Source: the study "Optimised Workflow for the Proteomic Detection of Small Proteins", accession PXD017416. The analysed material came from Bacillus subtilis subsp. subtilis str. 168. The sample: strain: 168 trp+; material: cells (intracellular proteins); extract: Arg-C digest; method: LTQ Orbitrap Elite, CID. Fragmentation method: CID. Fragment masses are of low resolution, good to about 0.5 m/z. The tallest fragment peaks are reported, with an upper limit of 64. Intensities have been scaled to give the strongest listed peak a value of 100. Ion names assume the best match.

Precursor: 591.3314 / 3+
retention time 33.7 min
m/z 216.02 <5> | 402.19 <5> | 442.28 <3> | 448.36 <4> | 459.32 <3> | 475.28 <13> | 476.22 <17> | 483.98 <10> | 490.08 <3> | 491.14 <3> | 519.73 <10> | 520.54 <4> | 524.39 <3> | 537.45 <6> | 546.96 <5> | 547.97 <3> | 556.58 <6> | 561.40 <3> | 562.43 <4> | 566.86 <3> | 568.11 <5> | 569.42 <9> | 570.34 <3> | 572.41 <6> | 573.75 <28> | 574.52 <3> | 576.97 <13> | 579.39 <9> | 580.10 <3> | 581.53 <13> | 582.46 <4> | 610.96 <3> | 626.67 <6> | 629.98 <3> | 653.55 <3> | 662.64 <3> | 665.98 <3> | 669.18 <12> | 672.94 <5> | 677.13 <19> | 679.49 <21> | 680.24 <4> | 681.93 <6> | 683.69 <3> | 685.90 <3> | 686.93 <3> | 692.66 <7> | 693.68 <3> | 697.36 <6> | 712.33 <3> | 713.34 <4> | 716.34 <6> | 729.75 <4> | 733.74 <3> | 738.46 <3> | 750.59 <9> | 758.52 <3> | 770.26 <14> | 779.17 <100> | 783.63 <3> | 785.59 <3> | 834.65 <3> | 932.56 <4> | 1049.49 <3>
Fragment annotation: 779.17 is y15^2, 679.49 is y7-H2O, 677.13 is y13^2 or b13-H2O^2, 576.97 is y11^2, 519.73 is y15^3, 579.39 is y6-NH3, 750.59 is y14^2, 716.34 is b7-NH3, 697.36 is y7, 216.02 is b2, 685.90 is b13^2
Candidate: SQGFTVIKTLTGHGIGR
Reliability: 0.99
Not ruled out: none in contention
Elemental formula: C78H130N24O23 | Monoisotopic mass: 1770.9741 Da | Mass error: -1.0 ppm | Share of listed intensity explained: 41% | Bonds covered: 5 of 16 | Source protein: Methionine aminopeptidase 2 (mapB, O34484) | Residues: 156-172 | Species: Bacillus subtilis | Order not shown by the fragments: S1-Q2, F4-V6, I7-L10, T11-H13, G14-R17